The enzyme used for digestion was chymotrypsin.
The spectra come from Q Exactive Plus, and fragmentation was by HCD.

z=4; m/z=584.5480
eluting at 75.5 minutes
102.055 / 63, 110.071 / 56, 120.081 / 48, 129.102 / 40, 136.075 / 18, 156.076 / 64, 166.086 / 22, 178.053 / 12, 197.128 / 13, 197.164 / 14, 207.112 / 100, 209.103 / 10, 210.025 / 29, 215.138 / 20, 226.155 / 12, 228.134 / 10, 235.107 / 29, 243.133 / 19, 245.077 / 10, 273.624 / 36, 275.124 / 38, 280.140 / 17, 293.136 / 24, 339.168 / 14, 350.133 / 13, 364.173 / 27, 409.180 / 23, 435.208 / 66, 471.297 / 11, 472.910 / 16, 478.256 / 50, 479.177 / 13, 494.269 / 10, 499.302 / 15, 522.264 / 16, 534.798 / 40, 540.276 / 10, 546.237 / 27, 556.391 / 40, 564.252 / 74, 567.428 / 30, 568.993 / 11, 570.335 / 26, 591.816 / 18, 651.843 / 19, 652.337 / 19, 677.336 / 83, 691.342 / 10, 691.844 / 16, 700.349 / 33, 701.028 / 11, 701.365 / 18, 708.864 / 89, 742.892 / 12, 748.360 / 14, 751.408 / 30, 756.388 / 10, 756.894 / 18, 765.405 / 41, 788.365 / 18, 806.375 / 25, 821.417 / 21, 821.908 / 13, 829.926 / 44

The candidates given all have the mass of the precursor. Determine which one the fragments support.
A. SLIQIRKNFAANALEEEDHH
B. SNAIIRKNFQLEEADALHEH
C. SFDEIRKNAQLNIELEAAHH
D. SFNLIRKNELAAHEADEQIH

Best fit: C

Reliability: 0.99
Peak annotations: 156.076 = y1, 293.136 = y2, 364.173 = y3, 435.208 = y4, 564.252 = y5, 677.336 = y6, 339.168 = y6^2, 806.375 = y7, 701.028 = y18^3, 235.107 = b2, 350.133 = b3, 479.177 = b4, 748.360 = b6, 651.843 = b11^2, 708.864 = b12^2, 472.910 = b12^3, 765.405 = b13^2, 829.926 = b14^2, 275.124 = y2-H2O, 546.237 = y5-H2O, 273.624 = y5-H2O^2, 788.365 = y7-H2O, 522.264 = b9-H2O^2, 700.349 = b12-NH3^2, 756.894 = b13-NH3^2, 821.417 = b14-NH3^2, 207.112 = a2, 209.103 = internal AH, 215.138 = internal EI-CO, 228.134 = internal LN, 243.133 = internal EI, 245.077 = internal DE, 280.140 = internal AAH, 409.180 = internal EAAH, 102.055 = immonium E, 110.071 = immonium H, 120.081 = immonium F, 701.365 = y18^3 13C